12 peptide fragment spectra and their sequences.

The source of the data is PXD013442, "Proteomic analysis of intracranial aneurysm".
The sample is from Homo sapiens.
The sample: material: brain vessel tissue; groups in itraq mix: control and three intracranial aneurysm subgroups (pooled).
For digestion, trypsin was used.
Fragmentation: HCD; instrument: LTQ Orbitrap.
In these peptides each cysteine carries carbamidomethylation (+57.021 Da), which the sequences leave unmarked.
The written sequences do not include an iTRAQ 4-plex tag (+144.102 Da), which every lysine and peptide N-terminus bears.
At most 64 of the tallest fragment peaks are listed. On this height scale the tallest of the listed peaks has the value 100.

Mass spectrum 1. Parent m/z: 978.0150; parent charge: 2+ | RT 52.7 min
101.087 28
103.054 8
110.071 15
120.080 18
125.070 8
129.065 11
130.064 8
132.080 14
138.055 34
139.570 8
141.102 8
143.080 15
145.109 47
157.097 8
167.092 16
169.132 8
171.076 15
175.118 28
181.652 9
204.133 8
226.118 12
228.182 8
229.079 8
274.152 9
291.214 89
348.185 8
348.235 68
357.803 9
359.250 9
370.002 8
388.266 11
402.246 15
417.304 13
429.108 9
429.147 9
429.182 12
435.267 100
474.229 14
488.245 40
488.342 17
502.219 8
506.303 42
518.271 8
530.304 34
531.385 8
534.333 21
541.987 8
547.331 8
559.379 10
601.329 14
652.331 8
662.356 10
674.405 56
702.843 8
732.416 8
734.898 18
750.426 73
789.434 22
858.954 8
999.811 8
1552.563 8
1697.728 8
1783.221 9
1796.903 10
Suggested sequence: KAADDTWEPFASGK (0.99)
Modifications: only the fixed ones; Monoisotopic mass: 1954.0162 Da; Precursor error: -0.4 ppm
Peaks accounted for: 435.267 (y3) | 291.214 (y1) | 750.426 (y6) | 348.235 (y2) | 674.405 (b4) | 145.109 (intact tag) | 506.303 (y4) | 789.434 (b5) | 120.080 (immonium F) | 488.342 (b2) | 143.080 (int. AA) | 417.304 (b1) | 559.379 (b3) | 531.385 (a3) | 732.416 (y6-18)

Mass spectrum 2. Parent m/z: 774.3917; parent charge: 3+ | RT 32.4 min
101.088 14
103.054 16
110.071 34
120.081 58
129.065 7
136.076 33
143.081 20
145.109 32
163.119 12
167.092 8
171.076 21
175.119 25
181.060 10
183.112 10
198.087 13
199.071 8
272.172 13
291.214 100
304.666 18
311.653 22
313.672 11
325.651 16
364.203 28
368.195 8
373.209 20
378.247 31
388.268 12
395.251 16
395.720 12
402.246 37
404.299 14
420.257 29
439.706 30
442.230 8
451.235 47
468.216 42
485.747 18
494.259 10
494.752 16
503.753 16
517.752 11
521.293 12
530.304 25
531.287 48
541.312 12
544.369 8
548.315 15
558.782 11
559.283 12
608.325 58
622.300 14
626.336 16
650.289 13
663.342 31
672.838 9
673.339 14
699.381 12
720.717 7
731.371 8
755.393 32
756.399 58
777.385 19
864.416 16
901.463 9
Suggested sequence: IHSGSFQSQVELSNDQEK (0.99)
Modifications: only the fixed ones; Monoisotopic mass: 2320.1539 Da; Precursor error: -0.3 ppm
Peaks accounted for: 291.214 (y1) | 120.081 (immonium F) | 531.287 (y3-17) | 451.235 (b7^2) | 402.246 (y2-18) | 110.071 (immonium H) | 145.109 (intact tag) | 755.393 (b6-18) | 663.342 (y4) | 420.257 (y2) | 530.304 (y3-18) | 777.385 (y5) | 304.666 (b5-18^2) | 485.747 (b8-18^2) | 395.251 (b2) | 864.416 (y6) | 494.752 (b8^2) | 626.336 (b5) | 548.315 (y3) | 673.339 (b11^2 13C) | 521.293 (b4-18) | 559.283 (b9^2 13C) | 313.672 (b5^2) | 558.782 (b9^2) | 672.838 (b11^2) | 901.463 (b7) | 442.230 (b7-18^2)

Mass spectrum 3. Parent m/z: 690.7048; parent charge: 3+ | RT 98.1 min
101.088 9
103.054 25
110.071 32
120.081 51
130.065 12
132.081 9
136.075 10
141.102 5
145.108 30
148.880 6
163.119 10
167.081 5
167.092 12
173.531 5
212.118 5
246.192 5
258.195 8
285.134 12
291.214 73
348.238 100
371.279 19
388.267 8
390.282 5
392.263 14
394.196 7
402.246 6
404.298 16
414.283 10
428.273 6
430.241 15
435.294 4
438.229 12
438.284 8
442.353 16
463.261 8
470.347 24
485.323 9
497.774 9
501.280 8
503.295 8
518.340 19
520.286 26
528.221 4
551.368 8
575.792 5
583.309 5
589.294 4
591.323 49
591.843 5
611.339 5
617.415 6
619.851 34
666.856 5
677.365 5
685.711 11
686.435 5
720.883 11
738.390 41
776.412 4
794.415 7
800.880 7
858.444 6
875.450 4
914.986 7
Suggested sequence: LLVFSTDAGFHFAGDGK (0.99)
Modifications: only the fixed ones; Monoisotopic mass: 2069.0826 Da; Precursor error: +4.8 ppm
Peaks accounted for: 348.238 (y2) | 291.214 (y1) | 120.081 (immonium F) | 591.323 (y5) | 738.390 (y6) | 110.071 (immonium H) | 145.108 (intact tag) | 520.286 (y4) | 470.347 (b3) | 371.279 (b2) | 442.353 (a3) | 285.134 (int. FH) | 438.229 (y7^2) | 258.195 (b1) | 463.261 (y3) | 800.880 (y14^2) | 617.415 (b4) | 666.856 (b11^2) | 575.792 (y10^2) | 686.435 (b5-18) | 875.450 (y7)

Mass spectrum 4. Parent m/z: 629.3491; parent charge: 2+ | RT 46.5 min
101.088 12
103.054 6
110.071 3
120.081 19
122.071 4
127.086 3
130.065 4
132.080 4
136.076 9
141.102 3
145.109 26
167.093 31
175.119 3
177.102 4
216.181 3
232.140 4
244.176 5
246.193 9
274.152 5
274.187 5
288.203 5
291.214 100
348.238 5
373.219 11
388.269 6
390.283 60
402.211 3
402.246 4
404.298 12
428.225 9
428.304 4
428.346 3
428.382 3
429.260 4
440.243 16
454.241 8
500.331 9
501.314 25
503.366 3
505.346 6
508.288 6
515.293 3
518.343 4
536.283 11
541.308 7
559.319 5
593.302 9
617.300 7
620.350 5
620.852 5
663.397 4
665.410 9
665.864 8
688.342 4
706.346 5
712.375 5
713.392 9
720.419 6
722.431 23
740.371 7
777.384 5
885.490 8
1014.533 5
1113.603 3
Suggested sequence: VEYGFQVK (0.90)
Modifications: only the fixed ones; Monoisotopic mass: 1256.7009 Da; Precursor error: -13.7 ppm
Peaks accounted for: 291.214 (y1) | 390.283 (y2) | 145.109 (intact tag) | 501.314 (y3-17) | 722.431 (y5) | 120.081 (immonium F) | 373.219 (b2) | 536.283 (b3) | 500.331 (y3-18) | 593.302 (b4) | 665.410 (y4) | 136.076 (immonium Y) | 885.490 (y6) | 740.371 (b5) | 508.288 (a3) | 712.375 (a5) | 244.176 (b1) | 620.852 (precursor-18^2 13C) | 274.187 (y1-17) | 620.350 (precursor-18^2) | 1014.533 (y7) | 518.343 (y3) | 216.181 (a1)

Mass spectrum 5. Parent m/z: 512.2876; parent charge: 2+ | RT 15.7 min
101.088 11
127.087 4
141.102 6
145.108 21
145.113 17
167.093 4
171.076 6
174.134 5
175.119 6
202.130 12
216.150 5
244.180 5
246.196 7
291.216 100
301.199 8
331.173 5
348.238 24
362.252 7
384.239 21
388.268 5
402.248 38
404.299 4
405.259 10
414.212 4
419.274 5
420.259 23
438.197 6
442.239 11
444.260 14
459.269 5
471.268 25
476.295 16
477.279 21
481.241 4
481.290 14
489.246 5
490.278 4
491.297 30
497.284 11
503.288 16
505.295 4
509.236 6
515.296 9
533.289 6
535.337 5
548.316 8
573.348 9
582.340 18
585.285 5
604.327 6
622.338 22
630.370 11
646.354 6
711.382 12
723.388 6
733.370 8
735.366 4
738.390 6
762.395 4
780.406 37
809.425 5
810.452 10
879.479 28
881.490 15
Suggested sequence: VGTMAEK (0.99)
Modifications: only the fixed ones; Monoisotopic mass: 1022.5674 Da; Precursor error: -6.6 ppm
Peaks accounted for: 291.216 (y1) | 402.248 (b3) | 780.406 (y6) | 491.297 (y3) | 420.259 (y2) | 622.338 (y4) | 384.239 (b3-18) | 503.288 (precursor-18^2) | 733.370 (b6) | 301.199 (b2) | 533.289 (b4) | 723.388 (y5) | 604.327 (b5) | 244.180 (b1) | 505.295 (a4) | 762.395 (y6-18)

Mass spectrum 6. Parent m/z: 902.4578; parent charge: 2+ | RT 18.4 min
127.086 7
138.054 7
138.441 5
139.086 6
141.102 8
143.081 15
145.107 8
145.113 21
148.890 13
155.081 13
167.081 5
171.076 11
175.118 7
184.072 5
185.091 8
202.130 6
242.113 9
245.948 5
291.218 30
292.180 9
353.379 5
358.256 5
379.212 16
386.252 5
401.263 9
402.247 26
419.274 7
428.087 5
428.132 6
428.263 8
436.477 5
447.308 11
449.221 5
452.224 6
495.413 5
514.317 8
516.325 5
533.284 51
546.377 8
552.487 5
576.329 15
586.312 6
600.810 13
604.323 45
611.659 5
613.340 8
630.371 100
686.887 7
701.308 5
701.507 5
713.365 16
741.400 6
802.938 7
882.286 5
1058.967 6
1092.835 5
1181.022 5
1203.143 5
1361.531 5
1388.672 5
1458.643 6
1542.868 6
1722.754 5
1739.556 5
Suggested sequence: FSPGAPGGSGSQPNQK (0.90)
Modifications: only the fixed ones; Monoisotopic mass: 1802.9155 Da; Precursor error: -8.0 ppm
Peaks accounted for: 630.371 (y4) | 533.284 (b4) | 604.323 (b5) | 291.218 (y1) | 402.247 (y2-17) | 379.212 (b2) | 713.365 (y14^2) | 576.329 (a5) | 155.081 (int. PG) | 600.810 (y11^2) | 242.113 (int. SPG) | 292.180 (b1) | 401.263 (y2-18) | 613.340 (y4-17) | 185.091 (int. SP) | 127.086 (int. PG-28) | 419.274 (y2) | 741.400 (y5-17) | 586.312 (b5-18) | 167.081 (int. SP-18)

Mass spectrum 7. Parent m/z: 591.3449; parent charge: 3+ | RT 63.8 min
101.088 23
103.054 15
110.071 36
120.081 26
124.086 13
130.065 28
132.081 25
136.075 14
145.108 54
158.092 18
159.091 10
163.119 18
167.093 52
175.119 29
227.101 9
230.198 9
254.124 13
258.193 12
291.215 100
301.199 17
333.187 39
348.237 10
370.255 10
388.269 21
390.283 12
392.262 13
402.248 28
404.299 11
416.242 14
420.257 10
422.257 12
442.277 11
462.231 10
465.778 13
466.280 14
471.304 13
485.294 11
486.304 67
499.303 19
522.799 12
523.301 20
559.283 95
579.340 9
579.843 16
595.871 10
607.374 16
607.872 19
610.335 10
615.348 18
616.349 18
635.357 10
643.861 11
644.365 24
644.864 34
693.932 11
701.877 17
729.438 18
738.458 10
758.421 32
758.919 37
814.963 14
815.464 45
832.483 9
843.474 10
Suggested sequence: IIDELNVKPEGTR (0.99)
Modifications: only the fixed ones; Monoisotopic mass: 1771.0083 Da; Precursor error: +2.6 ppm
Peaks accounted for: 559.283 (y5) | 486.304 (b3) | 145.108 (intact tag) | 333.187 (y3) | 175.119 (y1) | 607.872 (b8^2 13C) | 615.348 (b4) | 158.092 (y1-17) | 607.374 (b8^2) | 416.242 (y6^2) | 466.280 (y7^2 13C) | 465.778 (y7^2) | 258.193 (b1) | 522.799 (y8^2) | 643.861 (y10^2) | 462.231 (y4) | 230.198 (a1) | 579.340 (y9^2)

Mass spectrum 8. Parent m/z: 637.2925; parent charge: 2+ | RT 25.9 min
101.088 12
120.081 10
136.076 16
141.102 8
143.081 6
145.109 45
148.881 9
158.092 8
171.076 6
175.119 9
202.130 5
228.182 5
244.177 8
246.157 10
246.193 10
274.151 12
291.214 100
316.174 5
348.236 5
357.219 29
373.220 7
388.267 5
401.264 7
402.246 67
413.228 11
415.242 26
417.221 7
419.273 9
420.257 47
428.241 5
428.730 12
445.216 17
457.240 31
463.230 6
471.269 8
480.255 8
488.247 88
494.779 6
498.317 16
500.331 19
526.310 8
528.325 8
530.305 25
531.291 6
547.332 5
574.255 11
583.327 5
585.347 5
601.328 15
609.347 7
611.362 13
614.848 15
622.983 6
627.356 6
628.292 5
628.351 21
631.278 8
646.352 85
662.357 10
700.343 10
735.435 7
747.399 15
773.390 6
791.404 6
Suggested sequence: GNEEGYFGTR (0.90)
Modifications: only the fixed ones; Monoisotopic mass: 1272.5857 Da; Precursor error: -11.9 ppm
Peaks accounted for: 145.109 (intact tag) | 445.216 (b3) | 136.076 (immonium Y) | 574.255 (b4) | 700.343 (y6) | 120.081 (immonium F) | 175.119 (y1) | 158.092 (y1-17) | 631.278 (b5) | 480.255 (y4) | 417.221 (a3) | 463.230 (y4-17) | 202.130 (b1) | 628.292 (precursor-18^2) | 316.174 (b2)

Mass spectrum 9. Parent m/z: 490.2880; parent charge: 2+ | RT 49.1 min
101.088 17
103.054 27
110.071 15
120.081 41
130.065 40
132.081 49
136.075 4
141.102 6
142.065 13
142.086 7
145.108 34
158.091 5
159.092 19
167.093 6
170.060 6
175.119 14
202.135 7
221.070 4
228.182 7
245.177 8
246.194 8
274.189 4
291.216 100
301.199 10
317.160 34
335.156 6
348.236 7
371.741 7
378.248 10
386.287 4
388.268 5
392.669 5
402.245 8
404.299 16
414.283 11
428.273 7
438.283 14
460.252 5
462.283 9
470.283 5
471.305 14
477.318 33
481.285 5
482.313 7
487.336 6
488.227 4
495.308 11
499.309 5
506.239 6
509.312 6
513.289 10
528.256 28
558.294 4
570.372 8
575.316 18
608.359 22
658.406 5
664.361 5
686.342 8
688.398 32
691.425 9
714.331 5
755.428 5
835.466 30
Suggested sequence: FLGLTER (0.90)
Modifications: only the fixed ones; Monoisotopic mass: 978.5620 Da; Precursor error: -0.6 ppm
Peaks accounted for: 120.081 (immonium F) | 145.108 (intact tag) | 688.398 (y6) | 575.316 (y5) | 175.119 (y1) | 462.283 (b3) | 658.406 (b5-18) | 158.091 (y1-17) | 481.285 (precursor-18^2) | 558.294 (y5-17)

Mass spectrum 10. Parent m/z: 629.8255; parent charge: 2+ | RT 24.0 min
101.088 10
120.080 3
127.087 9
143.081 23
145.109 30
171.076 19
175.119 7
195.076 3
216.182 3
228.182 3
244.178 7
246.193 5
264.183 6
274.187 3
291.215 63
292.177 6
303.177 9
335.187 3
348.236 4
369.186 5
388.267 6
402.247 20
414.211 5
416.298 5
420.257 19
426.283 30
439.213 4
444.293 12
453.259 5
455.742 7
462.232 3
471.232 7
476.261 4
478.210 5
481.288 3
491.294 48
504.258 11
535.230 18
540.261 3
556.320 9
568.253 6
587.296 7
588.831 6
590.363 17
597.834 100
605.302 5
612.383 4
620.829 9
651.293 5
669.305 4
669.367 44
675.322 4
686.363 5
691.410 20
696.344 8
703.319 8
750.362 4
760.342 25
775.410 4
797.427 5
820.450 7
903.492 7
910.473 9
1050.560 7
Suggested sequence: FM[Oxidation]ETVAEK (0.90)
Modifications: oxidation on M2; Monoisotopic mass: 1257.6519 Da; Precursor error: -12.2 ppm
Peaks accounted for: 597.834 (precursor-64^2) | 291.215 (y1) | 491.294 (y3) | 145.109 (intact tag) | 402.247 (y2-18) | 691.410 (y5) | 420.257 (y2) | 590.363 (y4) | 504.258 (b3-64) | 620.829 (precursor-18^2) | 903.492 (y7-64) | 820.450 (y6) | 568.253 (b3) | 292.177 (b1) | 264.183 (a1) | 651.293 (b4-18) | 605.302 (b4-64) | 439.213 (b2) | 669.305 (b4) | 750.362 (b5-18) | 775.410 (b6-64) | 274.187 (y1-17) | 120.080 (immonium F) | 540.261 (a3)

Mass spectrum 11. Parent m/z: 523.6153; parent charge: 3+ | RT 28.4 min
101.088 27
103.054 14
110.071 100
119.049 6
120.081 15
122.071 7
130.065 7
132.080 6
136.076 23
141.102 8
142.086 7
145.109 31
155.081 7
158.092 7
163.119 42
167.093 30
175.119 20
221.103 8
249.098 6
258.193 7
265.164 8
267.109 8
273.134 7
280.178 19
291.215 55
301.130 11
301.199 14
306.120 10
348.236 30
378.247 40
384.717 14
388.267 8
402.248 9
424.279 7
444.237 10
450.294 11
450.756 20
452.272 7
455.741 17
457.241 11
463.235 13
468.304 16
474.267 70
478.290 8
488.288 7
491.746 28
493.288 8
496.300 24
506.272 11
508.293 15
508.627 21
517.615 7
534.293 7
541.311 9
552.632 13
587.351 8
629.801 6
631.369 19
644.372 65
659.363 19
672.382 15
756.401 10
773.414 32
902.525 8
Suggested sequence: LTHYHEGLPTTR (0.99)
Modifications: only the fixed ones; Monoisotopic mass: 1567.8229 Da; Precursor error: +0.8 ppm
Peaks accounted for: 110.071 (immonium H) | 474.267 (y4) | 644.372 (y6) | 773.414 (y7) | 145.109 (intact tag) | 491.746 (b7^2) | 496.300 (b3) | 136.076 (immonium Y) | 175.119 (y1) | 659.363 (b4) | 631.369 (a4) | 455.741 (y8^2) | 468.304 (a3) | 463.235 (b6^2) | 301.130 (int. HY) | 457.241 (y4-17) | 478.290 (b3-18) | 587.351 (y5) | 267.109 (int. HE) | 258.193 (b1) | 517.615 (precursor-18^3) | 273.134 (int. HY-28) | 158.092 (y1-17) | 249.098 (int. HE-18)

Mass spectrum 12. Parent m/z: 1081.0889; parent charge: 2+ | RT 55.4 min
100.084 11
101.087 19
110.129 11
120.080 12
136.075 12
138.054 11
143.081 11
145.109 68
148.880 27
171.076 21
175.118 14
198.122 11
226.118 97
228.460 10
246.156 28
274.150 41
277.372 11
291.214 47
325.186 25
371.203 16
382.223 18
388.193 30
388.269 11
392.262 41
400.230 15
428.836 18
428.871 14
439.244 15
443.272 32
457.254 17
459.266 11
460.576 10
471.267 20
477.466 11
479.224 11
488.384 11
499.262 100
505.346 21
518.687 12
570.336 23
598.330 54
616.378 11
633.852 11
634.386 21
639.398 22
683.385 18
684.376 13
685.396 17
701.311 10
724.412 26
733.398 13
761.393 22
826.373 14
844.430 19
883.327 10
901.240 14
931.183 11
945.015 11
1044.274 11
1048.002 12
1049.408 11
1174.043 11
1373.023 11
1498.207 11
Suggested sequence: EPQVYTLPPSRDELTK (0.99)
Modifications: only the fixed ones; Monoisotopic mass: 2160.1670 Da; Precursor error: -1.7 ppm
Peaks accounted for: 499.262 (b3) | 145.109 (intact tag) | 598.330 (b4) | 291.214 (y1) | 274.150 (b1) | 392.262 (y2) | 246.156 (a1) | 325.186 (int. PQV) | 570.336 (a4) | 761.393 (b5) | 634.386 (y4) | 505.346 (y3) | 471.267 (a3) | 844.430 (b6-18) | 371.203 (b2) | 733.398 (a5) | 136.075 (immonium Y) | 616.378 (y4-18)